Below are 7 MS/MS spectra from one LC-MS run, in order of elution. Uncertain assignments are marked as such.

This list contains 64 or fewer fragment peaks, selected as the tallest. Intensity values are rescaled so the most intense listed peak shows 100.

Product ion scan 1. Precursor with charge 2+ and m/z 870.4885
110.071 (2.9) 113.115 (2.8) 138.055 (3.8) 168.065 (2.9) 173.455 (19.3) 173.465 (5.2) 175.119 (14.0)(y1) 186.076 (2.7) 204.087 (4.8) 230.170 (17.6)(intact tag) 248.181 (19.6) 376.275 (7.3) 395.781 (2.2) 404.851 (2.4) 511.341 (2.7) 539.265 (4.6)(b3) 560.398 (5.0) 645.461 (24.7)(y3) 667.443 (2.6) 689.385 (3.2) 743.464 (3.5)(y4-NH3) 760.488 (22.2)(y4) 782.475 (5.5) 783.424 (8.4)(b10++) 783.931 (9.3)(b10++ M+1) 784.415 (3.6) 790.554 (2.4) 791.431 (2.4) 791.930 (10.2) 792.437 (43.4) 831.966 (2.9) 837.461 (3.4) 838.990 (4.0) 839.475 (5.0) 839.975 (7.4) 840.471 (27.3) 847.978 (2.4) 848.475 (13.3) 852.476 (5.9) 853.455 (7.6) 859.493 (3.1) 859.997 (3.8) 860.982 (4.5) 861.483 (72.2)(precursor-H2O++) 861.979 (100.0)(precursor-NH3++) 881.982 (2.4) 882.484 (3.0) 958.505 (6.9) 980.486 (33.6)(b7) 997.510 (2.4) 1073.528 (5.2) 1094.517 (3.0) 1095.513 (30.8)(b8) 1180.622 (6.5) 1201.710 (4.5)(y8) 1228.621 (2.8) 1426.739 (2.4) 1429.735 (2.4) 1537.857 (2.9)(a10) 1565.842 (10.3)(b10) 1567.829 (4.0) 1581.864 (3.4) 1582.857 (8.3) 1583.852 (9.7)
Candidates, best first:
- (tmt)-GTEVQVDDIK(tmt)R with a sodium ion in place of a proton (+21.982 Da) (unlocalised) [speculative, 25%]
- something unlisted [fair, 75%]

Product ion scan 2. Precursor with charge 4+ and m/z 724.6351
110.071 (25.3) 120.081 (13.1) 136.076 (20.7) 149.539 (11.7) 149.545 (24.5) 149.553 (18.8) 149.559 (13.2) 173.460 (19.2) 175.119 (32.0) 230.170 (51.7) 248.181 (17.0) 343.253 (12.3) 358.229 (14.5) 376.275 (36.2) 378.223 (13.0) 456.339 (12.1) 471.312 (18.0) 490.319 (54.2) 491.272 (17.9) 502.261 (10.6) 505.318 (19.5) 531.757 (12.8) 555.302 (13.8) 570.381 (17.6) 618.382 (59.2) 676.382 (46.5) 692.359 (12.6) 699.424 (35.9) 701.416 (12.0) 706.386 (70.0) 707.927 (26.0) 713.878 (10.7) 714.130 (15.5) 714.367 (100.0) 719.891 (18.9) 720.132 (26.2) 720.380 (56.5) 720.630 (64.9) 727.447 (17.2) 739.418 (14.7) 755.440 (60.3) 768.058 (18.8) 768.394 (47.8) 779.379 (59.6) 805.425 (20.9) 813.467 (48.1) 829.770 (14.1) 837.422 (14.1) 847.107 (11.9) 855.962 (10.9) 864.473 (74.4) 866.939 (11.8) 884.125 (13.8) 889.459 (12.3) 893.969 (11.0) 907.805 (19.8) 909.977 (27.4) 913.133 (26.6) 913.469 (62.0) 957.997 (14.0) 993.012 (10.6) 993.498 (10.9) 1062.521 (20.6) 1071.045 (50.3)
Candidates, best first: unidentified

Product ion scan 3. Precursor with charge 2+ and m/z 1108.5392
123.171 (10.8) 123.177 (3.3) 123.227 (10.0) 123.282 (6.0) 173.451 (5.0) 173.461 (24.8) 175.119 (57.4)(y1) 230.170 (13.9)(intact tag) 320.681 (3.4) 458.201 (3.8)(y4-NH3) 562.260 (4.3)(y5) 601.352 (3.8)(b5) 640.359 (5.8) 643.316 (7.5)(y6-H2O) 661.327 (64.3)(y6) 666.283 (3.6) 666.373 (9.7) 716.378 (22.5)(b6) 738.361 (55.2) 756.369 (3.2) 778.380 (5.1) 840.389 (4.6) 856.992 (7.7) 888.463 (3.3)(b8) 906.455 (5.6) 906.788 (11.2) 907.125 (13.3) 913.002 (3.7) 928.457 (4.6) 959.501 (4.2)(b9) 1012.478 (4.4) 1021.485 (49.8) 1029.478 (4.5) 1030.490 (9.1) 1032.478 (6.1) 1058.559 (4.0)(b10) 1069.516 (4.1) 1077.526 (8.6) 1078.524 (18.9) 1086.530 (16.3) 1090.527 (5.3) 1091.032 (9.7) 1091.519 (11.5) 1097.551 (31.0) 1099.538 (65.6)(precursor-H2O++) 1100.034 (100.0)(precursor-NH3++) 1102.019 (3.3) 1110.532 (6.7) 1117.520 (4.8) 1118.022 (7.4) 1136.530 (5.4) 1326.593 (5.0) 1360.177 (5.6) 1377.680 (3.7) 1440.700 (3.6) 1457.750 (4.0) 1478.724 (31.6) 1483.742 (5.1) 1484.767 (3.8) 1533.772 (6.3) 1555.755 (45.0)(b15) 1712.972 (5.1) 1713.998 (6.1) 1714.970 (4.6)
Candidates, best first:
- (tmt)-GTGGVDTAAVGGVFDVSNADR plus a sodium ion in place of a proton (+21.982 Da), site not determined [tentative, 40%]
- something unlisted [tentative, 60%]

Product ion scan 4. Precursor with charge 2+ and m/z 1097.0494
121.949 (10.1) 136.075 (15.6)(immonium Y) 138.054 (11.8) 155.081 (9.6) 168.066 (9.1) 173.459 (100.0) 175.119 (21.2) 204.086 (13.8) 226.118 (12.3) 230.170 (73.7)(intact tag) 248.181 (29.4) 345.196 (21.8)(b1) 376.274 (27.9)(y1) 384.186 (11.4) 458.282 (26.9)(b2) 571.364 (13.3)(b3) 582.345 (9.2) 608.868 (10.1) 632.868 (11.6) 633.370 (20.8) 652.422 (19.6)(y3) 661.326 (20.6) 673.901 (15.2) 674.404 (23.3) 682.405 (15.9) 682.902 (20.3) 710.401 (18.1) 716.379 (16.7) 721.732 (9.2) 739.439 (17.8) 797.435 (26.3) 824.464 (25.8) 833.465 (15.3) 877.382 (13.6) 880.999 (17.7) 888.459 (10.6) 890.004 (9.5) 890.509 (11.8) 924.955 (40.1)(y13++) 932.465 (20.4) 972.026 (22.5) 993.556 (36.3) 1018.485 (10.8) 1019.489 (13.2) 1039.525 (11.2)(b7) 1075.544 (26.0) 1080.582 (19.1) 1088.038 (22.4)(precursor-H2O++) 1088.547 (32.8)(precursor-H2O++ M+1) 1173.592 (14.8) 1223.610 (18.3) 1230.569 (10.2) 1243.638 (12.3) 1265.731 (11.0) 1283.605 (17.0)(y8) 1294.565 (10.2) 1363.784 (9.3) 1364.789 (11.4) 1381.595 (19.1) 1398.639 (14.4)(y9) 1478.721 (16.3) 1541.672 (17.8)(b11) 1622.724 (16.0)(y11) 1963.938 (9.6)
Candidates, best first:
- (tmt)-DLISHDEMFSDIYK(tmt) with a sodium ion in place of a proton (+21.982 Da) (unlocalised) [good, 90%]
Species: Homo sapiens

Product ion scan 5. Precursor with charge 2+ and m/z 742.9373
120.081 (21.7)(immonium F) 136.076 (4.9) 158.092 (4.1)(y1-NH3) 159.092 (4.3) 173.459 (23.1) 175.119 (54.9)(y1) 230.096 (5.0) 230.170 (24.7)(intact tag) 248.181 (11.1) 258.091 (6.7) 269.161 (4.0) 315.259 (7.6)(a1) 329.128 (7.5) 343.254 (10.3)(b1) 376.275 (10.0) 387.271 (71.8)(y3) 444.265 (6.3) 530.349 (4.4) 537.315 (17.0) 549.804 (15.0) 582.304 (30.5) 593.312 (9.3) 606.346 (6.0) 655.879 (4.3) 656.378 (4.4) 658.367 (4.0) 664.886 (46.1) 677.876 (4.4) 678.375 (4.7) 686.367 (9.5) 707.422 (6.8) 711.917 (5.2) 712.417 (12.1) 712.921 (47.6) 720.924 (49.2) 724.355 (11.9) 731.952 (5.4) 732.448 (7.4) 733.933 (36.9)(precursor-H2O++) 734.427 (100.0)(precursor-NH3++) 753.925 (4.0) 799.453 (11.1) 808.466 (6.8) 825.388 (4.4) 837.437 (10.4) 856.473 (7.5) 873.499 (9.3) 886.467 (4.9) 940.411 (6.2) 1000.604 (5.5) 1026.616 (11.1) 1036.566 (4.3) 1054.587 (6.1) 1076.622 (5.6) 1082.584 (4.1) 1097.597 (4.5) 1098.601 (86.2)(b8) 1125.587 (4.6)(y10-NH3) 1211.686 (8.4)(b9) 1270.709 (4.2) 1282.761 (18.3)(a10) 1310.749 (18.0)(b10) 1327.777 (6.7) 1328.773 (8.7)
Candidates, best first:
- (tmt)-IFGVTTLDIVR + a sodium ion in place of a proton (+21.982 Da) (site open) [speculative, 35%]
- something unlisted [fair, 65%]

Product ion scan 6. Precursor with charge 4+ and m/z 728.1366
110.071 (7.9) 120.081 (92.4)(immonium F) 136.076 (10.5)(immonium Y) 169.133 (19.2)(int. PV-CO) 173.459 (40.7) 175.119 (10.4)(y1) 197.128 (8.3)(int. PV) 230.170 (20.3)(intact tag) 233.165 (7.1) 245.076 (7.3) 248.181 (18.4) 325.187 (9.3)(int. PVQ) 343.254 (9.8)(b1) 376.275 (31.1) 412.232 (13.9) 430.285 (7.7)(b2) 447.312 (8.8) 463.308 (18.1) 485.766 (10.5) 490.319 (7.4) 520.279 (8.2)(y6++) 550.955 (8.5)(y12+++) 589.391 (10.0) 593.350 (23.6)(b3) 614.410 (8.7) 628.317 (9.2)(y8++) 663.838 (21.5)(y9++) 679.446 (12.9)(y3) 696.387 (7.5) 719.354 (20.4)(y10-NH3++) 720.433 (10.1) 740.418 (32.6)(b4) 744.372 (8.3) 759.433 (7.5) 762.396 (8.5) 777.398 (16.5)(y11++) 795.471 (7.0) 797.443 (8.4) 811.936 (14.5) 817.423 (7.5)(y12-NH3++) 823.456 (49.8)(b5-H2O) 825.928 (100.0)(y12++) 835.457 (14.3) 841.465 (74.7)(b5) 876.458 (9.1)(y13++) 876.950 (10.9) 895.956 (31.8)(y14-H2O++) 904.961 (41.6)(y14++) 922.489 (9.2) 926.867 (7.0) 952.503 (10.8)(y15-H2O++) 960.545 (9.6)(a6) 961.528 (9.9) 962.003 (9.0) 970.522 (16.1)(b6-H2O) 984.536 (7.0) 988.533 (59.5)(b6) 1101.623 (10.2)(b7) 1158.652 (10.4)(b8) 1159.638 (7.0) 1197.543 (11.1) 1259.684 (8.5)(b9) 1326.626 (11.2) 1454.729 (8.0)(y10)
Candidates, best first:
- (tmt)-ISYFTFIGTPVQATN(deam)MNDFK(tmt)R [fair, 80%]
- (tmt)-ISYFTFIGTPVQATNMN(deam)DFK(tmt)R [speculative, 10%]
Species: Homo sapiens

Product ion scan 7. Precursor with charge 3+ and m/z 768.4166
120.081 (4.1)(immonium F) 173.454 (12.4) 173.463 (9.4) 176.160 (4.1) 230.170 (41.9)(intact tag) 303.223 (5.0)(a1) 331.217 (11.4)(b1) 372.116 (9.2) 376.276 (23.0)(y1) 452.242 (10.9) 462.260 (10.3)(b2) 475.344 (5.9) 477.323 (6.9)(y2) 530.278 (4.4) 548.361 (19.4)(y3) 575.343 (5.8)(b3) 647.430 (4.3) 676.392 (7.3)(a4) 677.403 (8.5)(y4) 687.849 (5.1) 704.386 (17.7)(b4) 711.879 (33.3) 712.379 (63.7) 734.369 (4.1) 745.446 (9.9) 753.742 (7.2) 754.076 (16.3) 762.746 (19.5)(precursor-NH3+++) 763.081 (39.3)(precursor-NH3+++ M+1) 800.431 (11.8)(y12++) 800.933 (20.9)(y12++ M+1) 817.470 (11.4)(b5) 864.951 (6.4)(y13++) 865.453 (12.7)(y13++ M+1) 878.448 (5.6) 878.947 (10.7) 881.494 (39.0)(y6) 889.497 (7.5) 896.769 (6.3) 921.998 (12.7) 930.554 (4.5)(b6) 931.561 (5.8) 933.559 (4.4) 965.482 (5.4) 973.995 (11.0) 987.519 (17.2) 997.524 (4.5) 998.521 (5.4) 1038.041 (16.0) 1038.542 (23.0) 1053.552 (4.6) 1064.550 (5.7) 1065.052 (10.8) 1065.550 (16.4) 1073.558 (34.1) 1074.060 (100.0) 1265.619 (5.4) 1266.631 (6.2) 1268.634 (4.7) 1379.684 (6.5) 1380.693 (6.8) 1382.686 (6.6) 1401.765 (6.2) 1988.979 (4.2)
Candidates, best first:
- (tmt)-TMLELLNQLDGFEATK(tmt) plus a sodium ion in place of a proton (+21.982 Da), site not determined [good, 90%]
Species: Homo sapiens

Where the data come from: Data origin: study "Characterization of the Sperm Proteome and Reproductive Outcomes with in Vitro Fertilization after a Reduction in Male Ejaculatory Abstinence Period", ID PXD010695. The sample comes from Homo sapiens. Conditions of this sample: material: sperm from semen; clinical group: normal. For digestion, trypsin was used. MS/MS on Orbitrap Fusion, fragmentation by HCD.